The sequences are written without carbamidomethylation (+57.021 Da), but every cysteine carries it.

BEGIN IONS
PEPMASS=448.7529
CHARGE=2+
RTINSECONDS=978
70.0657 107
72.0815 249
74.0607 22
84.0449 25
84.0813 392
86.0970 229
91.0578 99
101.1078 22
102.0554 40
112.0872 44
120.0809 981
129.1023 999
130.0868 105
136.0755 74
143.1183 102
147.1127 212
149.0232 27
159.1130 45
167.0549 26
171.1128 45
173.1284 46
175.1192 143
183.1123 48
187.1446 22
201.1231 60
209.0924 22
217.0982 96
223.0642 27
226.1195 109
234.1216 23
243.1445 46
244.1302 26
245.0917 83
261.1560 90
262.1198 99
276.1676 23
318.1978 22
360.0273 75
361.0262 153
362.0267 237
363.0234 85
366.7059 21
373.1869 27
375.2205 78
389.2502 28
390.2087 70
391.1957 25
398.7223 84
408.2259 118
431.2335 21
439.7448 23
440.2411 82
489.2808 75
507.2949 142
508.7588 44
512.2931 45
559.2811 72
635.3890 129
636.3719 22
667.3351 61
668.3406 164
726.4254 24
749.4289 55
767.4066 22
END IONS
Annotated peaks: 147.1127 -> y1+, 261.1560 -> y2+, 408.2259 -> y3+, 507.2949 -> y4+, 635.3890 -> y5+, 318.1978 -> y5++, 749.4289 -> y6+, 375.2205 -> y6++, 262.1198 -> b2+, 390.2087 -> b3+, 489.2808 -> b4+, 129.1023 -> y1-H2O+, 130.0868 -> y1-NH3+, 243.1445 -> y2-H2O+, 244.1302 -> y2-NH3+, 391.1957 -> y3-NH3+, 366.7059 -> y6-NH3++, 245.0917 -> b2-NH3+, 373.1869 -> b3-NH3+, 234.1216 -> a2+, 439.7448 -> p-H2O++, 440.2411 -> p-NH3++, 72.0815 -> V immonium, 84.0813 -> K-NH3 immonium, 101.1078 -> K immonium, 120.0809 -> F immonium
Peptide: FNKVFNK, 99%
Intensity explained: 62%
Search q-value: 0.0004
Stretches of unproven order: none

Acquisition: The protease used was trypsin. What were the spectra measured on? Q Exactive HF.